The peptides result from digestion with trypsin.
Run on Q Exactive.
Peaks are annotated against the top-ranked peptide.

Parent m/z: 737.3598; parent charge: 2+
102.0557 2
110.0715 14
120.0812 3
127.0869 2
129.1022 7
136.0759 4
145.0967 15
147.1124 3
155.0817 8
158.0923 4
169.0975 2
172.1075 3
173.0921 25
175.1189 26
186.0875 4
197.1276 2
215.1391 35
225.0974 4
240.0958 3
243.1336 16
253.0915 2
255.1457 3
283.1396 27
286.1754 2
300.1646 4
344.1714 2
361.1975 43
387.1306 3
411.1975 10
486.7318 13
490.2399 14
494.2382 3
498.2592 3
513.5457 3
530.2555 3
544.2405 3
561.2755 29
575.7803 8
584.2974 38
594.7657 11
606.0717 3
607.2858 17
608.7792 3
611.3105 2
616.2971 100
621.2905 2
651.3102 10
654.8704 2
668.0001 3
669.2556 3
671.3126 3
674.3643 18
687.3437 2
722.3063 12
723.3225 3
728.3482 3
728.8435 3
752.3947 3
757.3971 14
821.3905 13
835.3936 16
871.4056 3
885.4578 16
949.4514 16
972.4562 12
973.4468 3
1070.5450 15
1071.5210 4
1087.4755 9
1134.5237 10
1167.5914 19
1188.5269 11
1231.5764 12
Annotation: 102.06 -> imm(E) | 127.09 -> int. PG-28 | 155.08 -> int. PG | 158.09 -> y1-17 | 175.12 -> y1 | 186.09 -> int. GQ | 215.14 -> a2 | 243.13 -> b2 | 283.14 -> int. PGQ | 344.17 -> y2-17 | 361.20 -> y2 | 411.20 -> y6^2 | 490.24 -> y3 | 530.26 -> y8-18^2 | 561.28 -> y4 | 584.30 -> y10-64^2 | 607.29 -> y10-18^2 | 616.30 -> y10^2 | 671.31 -> int. PGQQM[+15.9949]I | 674.36 -> y5 | 728.35 -> p-18^2 | 728.84 -> p-17^2 | 757.40 -> y6-64 | 821.39 -> y6 | 885.46 -> y7-64 | 949.45 -> y7 | 1134.52 -> y9 | 1167.59 -> y10-64 | 1231.58 -> y10
Possible peptides:
1. IEPGQQM[+15.9949]IAEWR, probability 99%
Mass error: -2.1 ppm
Explained intensity: 65%
Bond coverage: 9 of 11
Precursor neutral mass: 1472.705 Da
Likely co-fragmented peptide: TALTDHLDTMAER, 2+, precursor 737.35. Ions: 173.09 -> b2 | 286.18 -> b3 | 722.31 -> y6 | 752.39 -> b7 | 835.39 -> y7 | 972.46 -> y8 | 1087.48 -> y9 | 1188.53 -> y10